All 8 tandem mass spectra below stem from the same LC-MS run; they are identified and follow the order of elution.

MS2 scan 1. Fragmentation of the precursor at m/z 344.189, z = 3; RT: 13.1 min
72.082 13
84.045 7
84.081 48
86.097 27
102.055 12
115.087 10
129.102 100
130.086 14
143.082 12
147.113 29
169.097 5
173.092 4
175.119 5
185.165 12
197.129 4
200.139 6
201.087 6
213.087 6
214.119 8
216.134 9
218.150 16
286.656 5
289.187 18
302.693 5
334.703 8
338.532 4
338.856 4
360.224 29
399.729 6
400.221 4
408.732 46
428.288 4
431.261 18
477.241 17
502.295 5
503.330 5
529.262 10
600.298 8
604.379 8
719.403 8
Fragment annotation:
  147.113 y(1)
  218.150 y(2)
  289.187 y(3)
  360.224 y(4)
  431.261 y(5)
  216.134 y(5)++
  502.295 y(6)
  200.139 b(2)
  400.221 b(4)
  529.262 b(5)
  600.298 b(6)
  129.102 y(1)-H2O
  130.086 y(1)-NH3
  214.119 internal AAA
  84.045 immonium E-H2O
  84.081 immonium K-NH3
  102.055 immonium E
Sequence: AKAEEAAAAAK
Confidence in the match: confident
Source protein: LD24714p (Prp40, Q9VQK5)
Position in protein: 132-142
Taxon: Drosophila melanogaster

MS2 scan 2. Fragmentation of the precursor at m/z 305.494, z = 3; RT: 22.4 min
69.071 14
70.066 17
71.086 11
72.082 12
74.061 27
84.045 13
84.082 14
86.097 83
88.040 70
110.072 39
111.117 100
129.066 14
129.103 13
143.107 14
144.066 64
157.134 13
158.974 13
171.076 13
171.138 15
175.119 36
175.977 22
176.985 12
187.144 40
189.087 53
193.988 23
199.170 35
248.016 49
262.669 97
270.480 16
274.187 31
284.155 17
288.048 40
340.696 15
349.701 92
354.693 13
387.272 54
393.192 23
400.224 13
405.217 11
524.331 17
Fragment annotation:
  175.119 y(1)
  274.187 y(2)
  387.272 y(3)
  524.331 y(4)
  262.669 y(4)++
  349.701 y(6)++
  400.224 y(7)++
  340.696 y(6)-H2O++
  88.040 a(1)
  189.087 a(2)
  72.082 immonium V
  74.061 immonium T
  86.097 immonium L/I
  110.072 immonium H
Sequence: DTSSHLVR
Confidence in the match: confident
Source protein: E3 SUMO-protein ligase RanBP2 (Nup358, A0A0B4K7J2)
Position in protein: 456-463
Taxon: Drosophila melanogaster

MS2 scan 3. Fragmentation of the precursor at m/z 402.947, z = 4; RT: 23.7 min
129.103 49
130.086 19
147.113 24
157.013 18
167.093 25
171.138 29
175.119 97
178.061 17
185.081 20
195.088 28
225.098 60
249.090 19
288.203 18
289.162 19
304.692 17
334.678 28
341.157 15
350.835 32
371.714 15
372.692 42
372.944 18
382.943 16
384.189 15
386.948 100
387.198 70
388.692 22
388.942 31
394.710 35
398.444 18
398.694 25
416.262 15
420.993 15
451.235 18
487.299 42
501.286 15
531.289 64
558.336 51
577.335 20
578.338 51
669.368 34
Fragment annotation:
  175.119 y(1)
  289.162 y(2)
  531.289 y(4)
  334.678 y(5)++
  388.692 y(12)++++
  195.088 b(2)
  341.157 b(6)++
  167.093 a(2)
  386.948 precursor-CH4SO++++
  398.444 precursor-H2O++++
  398.694 precursor-NH3++++
  387.198 precursor-CH4SO++++ isotope
  388.942 y(12)++++ isotope
Sequence: GHRENSM(+15.99)IHELNR
Confidence in the match: confident

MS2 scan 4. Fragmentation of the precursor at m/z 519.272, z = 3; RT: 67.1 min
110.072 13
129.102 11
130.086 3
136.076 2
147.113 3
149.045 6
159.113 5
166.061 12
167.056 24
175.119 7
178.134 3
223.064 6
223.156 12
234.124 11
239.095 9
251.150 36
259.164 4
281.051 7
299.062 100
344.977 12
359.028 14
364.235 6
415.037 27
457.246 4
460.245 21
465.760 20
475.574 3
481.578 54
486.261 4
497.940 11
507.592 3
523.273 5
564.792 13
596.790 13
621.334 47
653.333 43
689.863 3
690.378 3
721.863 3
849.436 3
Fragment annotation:
  175.119 y(1)
  259.164 y(4)++
  465.760 y(8)++
  523.273 y(9)++
  596.790 y(10)++
  653.333 y(11)++
  721.863 y(12)++
  481.578 y(12)+++
  251.150 b(2)
  364.235 b(3)
  457.246 y(8)-NH3++
  564.792 y(10)-CH4SO++
  621.334 y(11)-CH4SO++
  689.863 y(12)-CH4SO++
  223.156 a(2)
  497.940 precursor-CH4SO+++
  110.072 immonium H
Sequence: LHLM(+15.99)DQGVESVRR
Confidence in the match: confident
Source protein: Ectopic P granules protein 5 homolog (Epg5, Q9VE34)
Position in protein: 878-890
Taxon: Drosophila melanogaster

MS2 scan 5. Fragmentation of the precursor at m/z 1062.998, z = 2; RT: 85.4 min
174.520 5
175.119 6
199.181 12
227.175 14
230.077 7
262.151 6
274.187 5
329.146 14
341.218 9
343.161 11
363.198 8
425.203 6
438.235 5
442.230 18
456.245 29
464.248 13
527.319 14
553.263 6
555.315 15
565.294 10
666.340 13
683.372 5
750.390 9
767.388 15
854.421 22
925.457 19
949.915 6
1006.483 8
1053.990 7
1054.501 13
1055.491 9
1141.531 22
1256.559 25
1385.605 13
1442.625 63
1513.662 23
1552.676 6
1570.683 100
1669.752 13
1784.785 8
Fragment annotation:
  175.119 y(1)
  262.151 y(2)
  363.198 y(3)
  464.248 y(4)
  565.294 y(5)
  666.340 y(6)
  767.388 y(7)
  854.421 y(8)
  925.457 y(9)
  1054.501 y(10)
  1141.531 y(11)
  1256.559 y(12)
  1385.605 y(13)
  1442.625 y(14)
  1513.662 y(15)
  1570.683 y(16)
  1669.752 y(17)
  1784.785 y(18)
  949.915 y(19)++
  227.175 b(2)
  341.218 b(3)
  456.245 b(4)
  555.315 b(5)
  683.372 b(7)
  1552.676 y(16)-H2O
  438.235 b(4)-H2O
  199.181 a(2)
  527.319 a(5)
  1053.990 precursor-H2O++
  230.077 internal ND
  329.146 internal NDV
  343.161 internal LND
  442.230 internal LNDV
Sequence: LLNDVGAGEDSEASTTTTTSR
Confidence in the match: confident
Source protein: Zinc finger protein su(Hw) (su(Hw), P08970)
Position in protein: 34-54
Taxon: Drosophila melanogaster

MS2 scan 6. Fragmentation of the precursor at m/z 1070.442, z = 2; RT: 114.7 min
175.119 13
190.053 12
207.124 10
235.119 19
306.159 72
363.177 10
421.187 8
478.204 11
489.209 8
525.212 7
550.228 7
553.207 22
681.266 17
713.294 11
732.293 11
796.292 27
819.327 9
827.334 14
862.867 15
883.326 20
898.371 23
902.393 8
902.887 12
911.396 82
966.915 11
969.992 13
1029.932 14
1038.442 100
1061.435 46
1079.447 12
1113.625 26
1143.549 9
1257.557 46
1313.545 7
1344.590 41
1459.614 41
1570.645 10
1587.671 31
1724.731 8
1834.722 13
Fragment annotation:
  175.119 y(1)
  306.159 y(2)
  421.187 y(3)
  550.228 y(4)
  713.294 y(5)
  827.334 y(6)
  898.371 y(7)
  1061.435 y(8)
  1257.557 y(10)
  1344.590 y(11)
  1459.614 y(12)
  1587.671 y(13)
  1724.731 y(14)
  862.867 y(14)++
  911.396 y(15)++
  190.053 b(1)
  553.207 b(4)
  681.266 b(5)
  796.292 b(6)
  883.326 b(7)
  1079.447 b(9)
  1313.545 b(11)
  1834.722 b(15)
  1570.645 y(13)-NH3
  902.393 y(15)-H2O++
  902.887 y(15)-NH3++
  966.915 y(16)-H2O++
  489.209 b(4)-CH4SO
  732.293 b(6)-CH4SO
  819.327 b(7)-CH4SO
  525.212 a(4)
  1038.442 precursor-CH4SO++
  207.124 internal PH-CO
  235.119 internal PH
  363.177 internal PHQ
  478.204 internal PHQD
Sequence: (+42.01)-M(+15.99)EPHQDSPVYANYEDMR
Confidence in the match: confident
Source protein: Mec2 (Mec2, Q9VWL0)
Position in protein: 1-17
Taxon: Drosophila melanogaster

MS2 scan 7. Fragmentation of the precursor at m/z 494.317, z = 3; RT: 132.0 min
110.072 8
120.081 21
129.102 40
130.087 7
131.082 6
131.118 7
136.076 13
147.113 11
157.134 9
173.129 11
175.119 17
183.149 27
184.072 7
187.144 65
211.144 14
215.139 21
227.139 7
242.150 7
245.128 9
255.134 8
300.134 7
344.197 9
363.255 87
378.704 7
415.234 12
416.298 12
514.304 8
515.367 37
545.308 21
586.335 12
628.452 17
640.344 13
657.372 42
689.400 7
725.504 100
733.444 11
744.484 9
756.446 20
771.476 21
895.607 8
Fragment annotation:
  175.119 y(1)
  416.298 y(3)
  515.367 y(4)
  628.452 y(5)
  725.504 y(6)
  363.255 y(6)++
  895.607 y(8)
  586.335 b(5)
  657.372 b(6)
  756.446 b(7)
  640.344 b(6)-NH3
  183.149 internal PI-CO
  211.144 internal PI
  245.128 internal PF
  344.197 internal PFV
  415.234 internal PFVA
  514.304 internal PFVAV
  120.081 immonium F
Sequence: KNPFVAVPIVLKR
Confidence in the match: confident
Source protein: Paired amphipathic helix protein Sin3a (Sin3A, A0A0B4K765)
Position in protein: 1173-1185
Taxon: Drosophila melanogaster

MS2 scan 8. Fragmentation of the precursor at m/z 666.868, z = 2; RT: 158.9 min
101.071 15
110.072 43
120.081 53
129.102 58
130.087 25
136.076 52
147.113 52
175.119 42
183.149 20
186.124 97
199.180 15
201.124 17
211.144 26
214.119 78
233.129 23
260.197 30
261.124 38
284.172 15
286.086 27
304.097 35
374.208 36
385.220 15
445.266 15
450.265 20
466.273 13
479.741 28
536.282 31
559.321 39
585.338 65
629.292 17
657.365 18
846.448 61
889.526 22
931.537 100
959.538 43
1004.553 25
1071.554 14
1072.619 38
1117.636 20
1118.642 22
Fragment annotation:
  147.113 y(1)
  284.172 y(2)
  385.220 y(3)
  846.448 y(7)
  959.538 y(8)
  1072.619 y(9)
  585.338 y(10)++
  261.124 b(2)
  374.208 b(3)
  129.102 y(1)-H2O
  130.087 y(1)-NH3
  233.129 a(2)
  110.072 immonium H
  120.081 immonium F
  136.076 immonium Y
Sequence: YPLISNFLTHK
Confidence in the match: confident
Source protein: Nucleosome-remodeling factor subunit NURF301 (E(bx), Q9W0T1)
Position in protein: 1255-1265
Taxon: Drosophila melanogaster

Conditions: Taxon: Drosophila melanogaster. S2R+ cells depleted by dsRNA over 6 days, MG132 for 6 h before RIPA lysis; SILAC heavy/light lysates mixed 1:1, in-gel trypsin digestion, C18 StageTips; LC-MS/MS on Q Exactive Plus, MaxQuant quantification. Recorded for this sample: strain: S2R+; material: cells; genotype: control knockdown (lacZ dsRNA). The digestion used trypsin. The measurements used Q Exactive Plus as the mass spectrometer and HCD for fragmentation.